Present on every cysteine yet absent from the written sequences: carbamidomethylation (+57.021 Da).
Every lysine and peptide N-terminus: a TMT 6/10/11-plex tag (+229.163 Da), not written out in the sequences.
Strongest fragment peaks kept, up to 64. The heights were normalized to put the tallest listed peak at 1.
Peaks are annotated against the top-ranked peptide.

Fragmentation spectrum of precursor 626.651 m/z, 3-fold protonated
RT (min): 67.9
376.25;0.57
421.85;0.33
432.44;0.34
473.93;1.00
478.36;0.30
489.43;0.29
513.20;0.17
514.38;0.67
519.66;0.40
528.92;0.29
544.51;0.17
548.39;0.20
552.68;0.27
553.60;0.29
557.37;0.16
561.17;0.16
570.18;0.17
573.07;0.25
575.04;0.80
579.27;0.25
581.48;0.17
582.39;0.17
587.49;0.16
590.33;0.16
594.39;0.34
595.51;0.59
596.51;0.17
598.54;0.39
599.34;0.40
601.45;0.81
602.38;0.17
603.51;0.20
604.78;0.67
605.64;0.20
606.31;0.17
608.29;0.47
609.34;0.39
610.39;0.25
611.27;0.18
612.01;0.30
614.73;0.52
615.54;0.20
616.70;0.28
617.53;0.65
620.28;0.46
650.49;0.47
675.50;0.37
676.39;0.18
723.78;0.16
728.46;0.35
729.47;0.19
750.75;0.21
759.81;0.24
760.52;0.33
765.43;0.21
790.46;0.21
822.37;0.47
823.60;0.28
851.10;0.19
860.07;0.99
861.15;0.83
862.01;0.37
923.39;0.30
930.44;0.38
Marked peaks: 421.85 (b5^2), 432.44 (y4), 478.36 (b6^2), 528.92 (b7^2), 553.60 (b3), 557.37 (b8^2), 579.27 (y5), 650.49 (y6), 765.43 (y7), 822.37 (y8), 923.39 (y9)
Best candidate: VHSECLTGDAFGSLR - 99%
Molecular formula: C77[13C]4H129N22[15N]O26S | Theoretical neutral mass: 1876.9304 Da | Share of listed intensity explained: 15% | Bonds covered: 8 of 14

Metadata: Taxonomy: Synechococcus elongatus PCC 7942 = FACHB-805. Experimental condition: strain: PCC 7942; time: dawn; extract: soluble supernatant fraction. Protease used: trypsin. Run on Orbitrap Fusion Lumos, fragmented with CID. Expect fragment mass errors of up to 0.5 m/z.